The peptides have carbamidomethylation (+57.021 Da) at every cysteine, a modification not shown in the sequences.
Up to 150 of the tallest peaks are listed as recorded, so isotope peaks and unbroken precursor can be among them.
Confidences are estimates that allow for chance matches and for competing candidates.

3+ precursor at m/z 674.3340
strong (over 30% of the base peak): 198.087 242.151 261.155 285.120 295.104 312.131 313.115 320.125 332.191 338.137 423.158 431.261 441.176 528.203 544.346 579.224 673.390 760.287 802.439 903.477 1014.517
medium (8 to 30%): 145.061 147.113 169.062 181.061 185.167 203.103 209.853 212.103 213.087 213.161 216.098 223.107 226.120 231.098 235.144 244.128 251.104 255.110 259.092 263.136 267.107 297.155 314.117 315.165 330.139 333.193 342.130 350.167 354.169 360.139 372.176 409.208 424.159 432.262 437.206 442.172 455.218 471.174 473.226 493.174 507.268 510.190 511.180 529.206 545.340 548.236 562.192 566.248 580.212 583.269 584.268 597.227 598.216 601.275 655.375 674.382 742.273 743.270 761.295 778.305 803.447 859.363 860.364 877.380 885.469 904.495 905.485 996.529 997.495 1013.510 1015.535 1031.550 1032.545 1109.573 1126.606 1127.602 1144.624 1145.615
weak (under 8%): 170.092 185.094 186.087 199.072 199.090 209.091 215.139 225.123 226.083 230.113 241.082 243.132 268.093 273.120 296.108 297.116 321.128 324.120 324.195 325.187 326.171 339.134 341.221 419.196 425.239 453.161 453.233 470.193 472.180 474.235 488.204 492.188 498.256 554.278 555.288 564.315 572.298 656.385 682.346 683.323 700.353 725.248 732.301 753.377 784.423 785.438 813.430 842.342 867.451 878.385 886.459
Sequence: (-17.03)-QGGSQSSYVLQTEELVANK, 99%
Formula: C86H137N23O33 | Theoretical neutral mass: 2019.9749 Da | Cleavages seen: 15 of 18 | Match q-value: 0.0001 | Neutral mass: 2019.980 Da
What each peak is: y1 at 147.113, y2 at 261.155, y3 at 332.191, y4 at 431.261, y5 at 544.346, y7 at 802.439, y8 at 903.477, y9 at 1031.550, y10 at 1144.624, b2 at 169.062, b3 at 226.083, b4 at 313.115, b5 at 441.176, b6 at 528.203, b8 at 778.305, b9 at 877.380, y2-NH3 at 244.128, y3-NH3 at 315.165, y6-H2O at 655.375, y7-H2O at 784.423, y8-H2O at 885.469, y8-NH3 at 886.459, y9-H2O at 1013.510, y9-NH3 at 1014.517, y9-H2O^2+ at 507.268, y10-H2O at 1126.606, b4-H2O at 295.104, b5-H2O at 423.158, b6-H2O at 510.190, b6-NH3 at 511.180, b7-H2O at 597.227, b7-NH3 at 598.216, b8-H2O at 760.287, b9-H2O at 859.363, a3 at 198.087, a4 at 285.120, int GS at 145.061, int VL-CO at 185.167, int AN at 186.087, int TE-CO at 203.103, int QT-H2O at 212.103, int TE-H2O at 213.087, int VL at 213.161, int EL-CO at 215.139, int SQ at 216.098, int SY-CO at 223.107, int EL-H2O at 225.123, int QT at 230.113, int TE at 231.098, int EE-H2O at 241.082, int LQ at 242.151, int EL at 243.132, int SY at 251.104, int GSQ-H2O at 255.110, int EE at 259.092, int GSQ at 273.120, int SSY-H2O at 320.125, int SSY at 338.137, int VLQ at 341.221, int TEE-H2O at 342.130, int EEL-H2O at 354.169, int TEE at 360.139, int EEL at 372.176, int SSYV at 437.206, int TEEL at 473.226, int QTEE at 488.204, a3 13C at 199.090, b4-H2O 13C at 296.108, b4 13C at 314.117, int SSY-H2O 13C at 321.128, y3 13C at 333.193, b5-H2O 13C at 424.159, y4 13C at 432.262, b6 13C at 529.206, y6-H2O 13C at 656.385, b8-H2O 13C at 761.295, y7 13C at 803.447, b9-H2O 13C at 860.364, b9 13C at 878.385, y9 13C at 1032.545, y10-H2O 13C at 1127.602

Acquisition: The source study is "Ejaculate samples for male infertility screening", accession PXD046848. The analysed material came from Homo sapiens. Sample conditions: material: seminal plasma; clinical group: healthy normozoospermic fertile. enzyme=trypsin. Acquisition was done on Q Exactive HF.